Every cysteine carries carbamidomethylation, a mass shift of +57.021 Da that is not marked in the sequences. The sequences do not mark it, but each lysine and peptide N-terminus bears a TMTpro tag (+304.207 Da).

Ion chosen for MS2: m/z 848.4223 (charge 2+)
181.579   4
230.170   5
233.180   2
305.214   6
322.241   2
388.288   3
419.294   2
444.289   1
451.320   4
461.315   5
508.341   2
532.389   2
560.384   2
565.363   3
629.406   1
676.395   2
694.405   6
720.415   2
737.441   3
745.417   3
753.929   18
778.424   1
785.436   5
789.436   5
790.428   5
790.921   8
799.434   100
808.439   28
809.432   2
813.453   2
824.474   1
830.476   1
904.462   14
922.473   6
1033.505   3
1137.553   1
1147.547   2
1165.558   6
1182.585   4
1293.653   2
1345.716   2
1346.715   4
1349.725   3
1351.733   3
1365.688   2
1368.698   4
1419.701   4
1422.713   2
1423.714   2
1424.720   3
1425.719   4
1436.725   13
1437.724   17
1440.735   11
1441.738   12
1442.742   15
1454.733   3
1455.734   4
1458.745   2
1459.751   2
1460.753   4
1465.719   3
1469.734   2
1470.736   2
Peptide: RVCS(+79.97)DEGGK (high, 99%)
PTMs: phosphorylation on S4
Calculated mass: 1694.8308 Da
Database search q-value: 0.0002
Neutral mass: 1694.830 Da
Order taken from the database: none
Peak assignments:
451.320	y1
508.341	y2
565.363	y3
694.405	y4
809.432	y5
461.315	b1
560.384	b2
720.415	b3
676.395	y4-H2O
1137.553	y8-H3PO4
789.436	b4-H3PO4
904.462	b5-H3PO4
1033.505	b6-H3PO4
1147.547	b8-H3PO4
532.389	a2
799.434	precursor-H3PO4++
305.214	tag ion

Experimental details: Sample source (organism): Mus musculus. The sample: material: bone marrow-derived macrophages. Proteolysis: trypsin. Mass spectrometer: Orbitrap Eclipse. Fragmentation method: HCD.